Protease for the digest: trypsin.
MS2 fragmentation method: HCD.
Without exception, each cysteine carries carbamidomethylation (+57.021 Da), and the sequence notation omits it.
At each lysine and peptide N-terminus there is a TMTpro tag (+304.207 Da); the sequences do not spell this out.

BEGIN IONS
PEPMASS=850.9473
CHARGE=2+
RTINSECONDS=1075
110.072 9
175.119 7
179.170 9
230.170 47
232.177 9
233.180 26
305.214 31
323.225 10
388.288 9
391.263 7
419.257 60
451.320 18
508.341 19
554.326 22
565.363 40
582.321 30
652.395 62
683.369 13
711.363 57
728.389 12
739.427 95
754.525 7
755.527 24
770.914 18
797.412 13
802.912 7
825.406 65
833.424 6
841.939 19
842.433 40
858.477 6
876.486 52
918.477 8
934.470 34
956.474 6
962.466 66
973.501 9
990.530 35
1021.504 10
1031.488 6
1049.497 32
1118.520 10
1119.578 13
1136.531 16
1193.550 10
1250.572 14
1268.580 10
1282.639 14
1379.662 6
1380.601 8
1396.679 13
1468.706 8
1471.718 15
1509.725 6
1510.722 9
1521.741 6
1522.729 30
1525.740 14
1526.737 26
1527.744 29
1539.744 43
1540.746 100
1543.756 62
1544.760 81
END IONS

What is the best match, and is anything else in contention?
NYENHSSGGK - 0.99

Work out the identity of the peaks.
y1	451.320
y2	508.341
y3	565.363
y4	652.395
y5	739.427
y6	876.486
y7	990.530
y8	1119.578
y9	1282.639
b1	419.257
b2	582.321
b3	711.363
b4	825.406
b5	962.466
b6	1049.497
b7	1136.531
b8	1193.550
b9	1250.572
y6-H2O	858.477
y7-NH3	973.501
b6-H2O	1031.488
b7-H2O	1118.520
a1	391.263
a2	554.326
a3	683.369
a4	797.412
a5	934.470
a6	1021.504
parent-H2O++	841.939
parent-NH3++	842.433
imm. H	110.072
whole tag	305.214

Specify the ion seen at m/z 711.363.
The peak at m/z 711.363 belongs to b3, i.e. the first 3 residues (NYE), charge 1+.